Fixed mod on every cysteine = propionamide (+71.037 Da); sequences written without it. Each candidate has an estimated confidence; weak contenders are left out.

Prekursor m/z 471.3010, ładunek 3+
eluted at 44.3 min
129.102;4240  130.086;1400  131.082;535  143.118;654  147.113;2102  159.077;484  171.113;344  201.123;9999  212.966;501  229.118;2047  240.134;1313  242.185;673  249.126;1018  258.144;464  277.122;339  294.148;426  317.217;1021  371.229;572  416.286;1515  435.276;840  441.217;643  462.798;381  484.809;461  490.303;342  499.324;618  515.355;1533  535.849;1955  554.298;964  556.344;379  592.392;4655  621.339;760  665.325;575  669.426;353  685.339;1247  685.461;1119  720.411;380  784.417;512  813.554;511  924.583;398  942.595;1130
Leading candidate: DILKEKGIVVGIK (99%)
Mods: none
Molecular formula: C65H118N16O18
Mass error: +0.1 ppm
Intensity explained: 75%
From protein: Fructose-bisphosphate aldolase B (ALDOB, Q3T0S5)
Taxon: Bos taurus
Residues the ladder does not order: D1-I2, G7-I8, G11-I12
Annotated peaks:
129.102;4240[y1-H2O]  130.086;1400[y1-NH3]  131.082;535[unassigned]  143.118;654[int. GI-CO]  147.113;2102[y1]  159.077;484[unassigned]  171.113;344[int. GI]  201.123;9999[a2]  212.966;501[unassigned]  229.118;2047[b2]  240.134;1313[unassigned]  242.185;673[y2-H2O]  249.126;1018[unassigned]  258.144;464[unassigned]  277.122;339[unassigned]  294.148;426[unassigned]  317.217;1021[y3]  371.229;572[int. LKE]  416.286;1515[y4]  435.276;840[unassigned]  441.217;643[unassigned]  462.798;381[y9-H2O^2+]  484.809;461[unassigned]  490.303;342[unassigned]  499.324;618[int. LKEK]  515.355;1533[y5]  535.849;1955[y10^2+]  554.298;964[unassigned]  556.344;379[unassigned]  592.392;4655[y11^2+]  621.339;760[unassigned]  665.325;575[unassigned]  669.426;353[unassigned]  685.339;1247[unassigned]  685.461;1119[y7]  720.411;380[unassigned]  784.417;512[unassigned]  813.554;511[y8]  924.583;398[y9-H2O]  942.595;1130[y9]
Further peaks fit a co-eluting peptide: ASVMLFM(ox)K/2 at m/z 471.74, with 159.077 b2, 258.144 b3, 294.148 y2, 441.217 y3, 554.298 y4, 685.339 y5

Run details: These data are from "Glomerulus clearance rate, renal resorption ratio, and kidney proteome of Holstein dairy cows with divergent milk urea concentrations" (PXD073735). Sample organism: Bos taurus. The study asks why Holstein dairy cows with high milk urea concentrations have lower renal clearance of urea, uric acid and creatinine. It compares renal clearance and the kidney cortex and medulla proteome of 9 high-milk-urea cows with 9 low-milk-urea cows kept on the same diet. Sample conditions: strain: German Holstein; material: kidney cortex and medulla; medium: total mixed ration, 15% crude protein. Digestion: trypsin. Instrument used: Q Exactive HF.